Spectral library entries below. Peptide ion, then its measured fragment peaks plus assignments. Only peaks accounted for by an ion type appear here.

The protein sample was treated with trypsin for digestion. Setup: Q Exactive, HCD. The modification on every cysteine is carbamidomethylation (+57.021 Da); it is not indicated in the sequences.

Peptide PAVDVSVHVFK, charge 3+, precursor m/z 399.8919
120.081 736 immonium F
129.102 999 y_1-H2O
130.086 650 y_1-NH3
141.102 688 a_2
147.113 794 y_1
169.097 606 b_2
197.129 271 y_3^2
265.658 104 y_4^2
268.166 139 b_3
276.173 120 y_2-H2O
286.140 195 internal-AVD
294.182 668 y_2
306.157 99 internal-SVH-H2O
324.167 370 internal-SVH
336.203 104 internal-VHV
383.193 435 b_4
393.250 226 y_3
423.236 299 internal-VSVH
530.310 254 y_4
716.408 170 y_6
930.501 157 y_8
Certainty: 99%